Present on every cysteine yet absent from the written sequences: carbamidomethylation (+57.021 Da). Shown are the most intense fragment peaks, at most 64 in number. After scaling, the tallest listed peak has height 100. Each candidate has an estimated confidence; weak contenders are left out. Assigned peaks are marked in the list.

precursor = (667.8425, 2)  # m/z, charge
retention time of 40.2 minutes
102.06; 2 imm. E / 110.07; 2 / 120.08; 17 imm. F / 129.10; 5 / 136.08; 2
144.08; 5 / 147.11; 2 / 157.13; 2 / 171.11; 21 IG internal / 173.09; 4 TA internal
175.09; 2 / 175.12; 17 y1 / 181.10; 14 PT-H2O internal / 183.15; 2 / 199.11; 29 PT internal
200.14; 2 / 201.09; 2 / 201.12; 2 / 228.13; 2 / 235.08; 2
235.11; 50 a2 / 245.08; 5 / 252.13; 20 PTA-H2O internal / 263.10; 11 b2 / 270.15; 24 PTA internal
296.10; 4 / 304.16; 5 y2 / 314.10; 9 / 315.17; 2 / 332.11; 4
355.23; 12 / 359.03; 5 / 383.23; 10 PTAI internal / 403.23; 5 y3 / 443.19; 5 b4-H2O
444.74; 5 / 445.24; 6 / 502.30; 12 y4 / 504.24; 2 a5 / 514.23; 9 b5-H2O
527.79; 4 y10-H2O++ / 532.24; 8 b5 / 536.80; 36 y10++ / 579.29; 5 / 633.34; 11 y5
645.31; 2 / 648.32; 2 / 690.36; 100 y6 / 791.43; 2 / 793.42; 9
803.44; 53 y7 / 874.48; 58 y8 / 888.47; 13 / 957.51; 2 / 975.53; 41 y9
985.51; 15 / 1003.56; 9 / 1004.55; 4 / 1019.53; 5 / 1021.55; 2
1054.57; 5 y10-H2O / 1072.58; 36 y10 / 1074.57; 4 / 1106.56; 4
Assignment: DFPTAIGMVVER
Confidence in the match: 0.99
Molecular formula: C59H95N15O18S | Theoretical neutral mass: 1333.6700 Da | Mass error: +0.3 ppm | Matched intensity: 79% | Protein's organism: Homo sapiens | Stretches of unproven order: D1-F2

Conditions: This one is from Homo sapiens. Conditions of this sample: run type: fraction series; strain: Hep3B; material: cells; health: hepatocellular carcinoma; method: Q Exactive, data-dependent LC-MS/MS; fraction: fraction 8. For these spectra the fragmentation method was HCD.